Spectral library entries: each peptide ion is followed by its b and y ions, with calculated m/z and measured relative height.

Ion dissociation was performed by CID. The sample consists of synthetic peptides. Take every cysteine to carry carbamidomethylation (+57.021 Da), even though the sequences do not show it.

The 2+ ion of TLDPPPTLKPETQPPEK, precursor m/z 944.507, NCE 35
330.166 1 b3+
373.208 1 y3+
427.219 1 b4+
463.235 1 y8++
470.261 2 y4+
482.279 1 b9++
524.271 1 b5+
527.282 1 y9++
595.327 1 b11++
598.320 1 y5+
621.324 1 b6+
634.348 1 y11++
682.875 2 y12++
699.367 1 y6+
722.372 1 b7+
731.401 4 y13++
758.406 1 b14++
779.927 100 y14++
828.410 1 y7+
835.456 1 b8+
837.441 1 y15++
871.454 1 b16++
893.983 1 y16++
925.463 2 y8+
963.551 1 b9+
1053.557 1 y9+
1166.642 1 y10+
1189.646 1 b11+
1267.689 1 y11+
1290.694 1 b12+
1364.742 1 y12+
1418.753 1 b13+
1461.795 1 y13+
1515.805 1 b14+
1558.848 1 y14+
1612.858 1 b15+
1673.875 1 y15+
1741.901 1 b16+

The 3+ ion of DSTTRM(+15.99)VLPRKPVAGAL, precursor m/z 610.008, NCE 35
203.066 10 b2+
203.139 10 y2+
260.160 3 y3+
281.135 1 b5++
328.211 3 y7++
331.198 5 y4+
354.653 14 b6++
404.187 24 b7++
405.162 4 b4+
406.261 2 y8++
430.266 11 y5+
454.787 14 y9++
460.729 19 b8++
509.255 12 b9++
511.329 10 y10++
527.319 18 y6+
561.263 18 b5+
587.306 12 b10++
634.381 2 y12++
651.353 17 b11++
655.414 5 y7+
708.298 24 b6+
712.432 8 y13++
749.414 100 b13++
762.956 8 y14++
784.932 93 b14++
807.367 58 b7+
811.515 1 y8+
813.443 64 b15++
813.480 64 y15++
848.962 43 b16++
908.568 23 y9+
920.451 22 b8+
1017.503 1 b9+
1021.652 2 y10+
1120.720 1 y11+
1267.755 1 y12+

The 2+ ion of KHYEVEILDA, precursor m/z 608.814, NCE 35
205.082 6 y2+
266.161 2 b2+
318.166 5 y3+
329.171 1 b5++
393.693 1 b6++
429.224 4 b3+
431.250 3 y4+
450.235 13 b7++
506.777 36 b8++
544.767 1 y9++
558.267 4 b4+
560.293 7 y5+
564.290 100 b9++
657.336 15 b5+
659.361 2 y6+
786.378 10 b6+
788.404 2 y7+
899.462 27 b7+
951.467 3 y8+
1012.546 28 b8+
1088.526 1 y9+
1127.573 1 b9+

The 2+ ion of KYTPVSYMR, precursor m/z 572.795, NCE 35
175.119 2 y1+
292.166 16 b2+
295.171 1 b5++
306.159 1 y2+
328.165 1 y5++
376.692 12 y6++
393.213 16 b3+
420.219 1 b7++
427.215 7 y7++
469.223 3 y3+
490.266 1 b4+
508.747 3 y8++
556.255 14 y4+
589.334 1 b5+
655.323 6 y5+
676.366 1 b6+
752.376 100 y6+
839.430 2 b7+
853.424 78 y7+
970.470 2 b8+
1016.487 79 y8+

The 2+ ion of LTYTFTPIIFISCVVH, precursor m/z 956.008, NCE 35
354.214 1 y3+
378.202 1 b3+
479.250 3 b4+
514.244 6 y4+
544.302 1 y9++
601.276 9 y5+
626.318 6 b5+
643.352 3 y11++
714.360 8 y6+
727.366 11 b6+
767.410 2 y13++
824.419 7 b7+
848.942 19 y14++
861.429 26 y7+
899.466 4 y15++
937.503 84 b8+
974.513 11 y8+
1050.587 7 b9+
1087.597 3 y9+
1184.650 100 y10+
1197.655 4 b10+
1285.697 53 y11+
1310.740 5 b11+
1397.771 4 b12+
1432.766 13 y12+
1533.813 5 y13+
1557.802 2 b13+
1656.871 1 b14+
1696.877 1 y14+
1755.939 2 b15+

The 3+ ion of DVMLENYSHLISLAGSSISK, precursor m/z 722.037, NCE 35
215.103 1 b2+
217.634 1 y4++
234.145 4 y2+
261.150 1 y5++
325.179 1 y7++
346.143 3 b3+
347.229 2 y3+
381.721 2 y8++
425.237 2 y9++
434.261 8 y4+
459.227 2 b4+
481.779 1 y10++
521.293 10 y5+
538.322 1 y11++
545.237 2 b9++
578.314 100 y6+
588.270 6 b5+
601.779 4 b10++
606.851 2 y12++
649.352 38 y7+
650.367 14 y13++
658.321 26 b11++
701.837 21 b12++
702.313 21 b6+
731.899 1 y14++
758.379 12 b13++
762.436 8 y8+
788.920 4 y15++
793.898 92 b14++
822.409 12 b15++
849.468 36 y9+
853.441 10 y16++
865.925 11 b16++
909.983 12 y17++
952.408 2 b8+
962.552 1 y10+
965.983 1 b18++
975.504 15 y18++
1025.038 1 y19++
1075.636 1 y11+
1089.467 2 b9+
1202.551 12 b10+
1212.695 1 y12+
1299.727 1 y13+
1315.635 6 b11+
1402.667 2 b12+
1515.751 1 b13+

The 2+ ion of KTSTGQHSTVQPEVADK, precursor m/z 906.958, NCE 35
262.140 2 y2+
317.182 1 b3+
333.177 11 y3+
414.204 2 b8++
418.230 1 b4+
432.245 15 y4+
475.251 1 b5+
514.262 1 b10++
537.277 1 y10++
561.288 3 y5+
578.291 3 b11++
603.310 7 b6+
605.807 2 y11++
626.818 2 b12++
658.341 86 y6+
691.339 9 b13++
698.347 2 y13++
740.369 29 b7+
740.873 29 b14++
748.871 3 y14++
776.392 19 b15++
786.399 13 y7+
792.387 22 y15++
827.401 11 b8+
833.905 89 b16++
842.910 56 y16++
885.468 14 y8+
928.448 5 b9+
986.515 14 y9+
1027.517 39 b10+
1073.547 32 y10+
1155.575 100 b11+
1210.606 25 y11+
1252.628 2 b12+
1338.665 1 y12+
1381.671 15 b13+
1395.686 5 y13+
1480.739 16 b14+
1496.734 2 y14+
1551.776 5 b15+
1583.766 2 y15+
1666.803 3 b16+
1684.814 1 y16+

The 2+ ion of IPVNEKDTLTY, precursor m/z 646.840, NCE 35
182.081 1 y1+
211.144 4 b2+
283.129 23 y2+
310.213 4 b3+
341.200 1 b6++
370.695 1 y6++
396.213 1 y3+
398.714 1 b7++
424.255 2 b4+
435.216 1 y7++
449.237 3 b8++
497.261 4 y4+
505.779 2 b9++
541.772 3 y9++
553.298 7 b5+
556.303 17 b10++
590.298 100 y10++
612.288 1 y5+
681.393 3 b6+
740.383 6 y6+
796.420 5 b7+
869.425 6 y7+
897.468 12 b8+
983.468 21 y8+
1010.552 33 b9+
1082.536 15 y9+
1111.599 8 b10+
1179.589 6 y10+

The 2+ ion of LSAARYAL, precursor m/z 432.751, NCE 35
132.102 6 y1+
201.123 32 b2+
203.139 3 y2+
250.153 1 b5++
272.160 2 b3+
297.174 1 y5++
331.685 1 b6++
332.692 9 y6++
343.198 2 b4+
366.202 3 y3+
367.203 26 b7++
376.208 4 y7++
499.299 7 b5+
522.303 9 y4+
593.341 22 y5+
662.362 8 b6+
664.378 100 y6+
733.399 37 b7+
751.410 27 y7+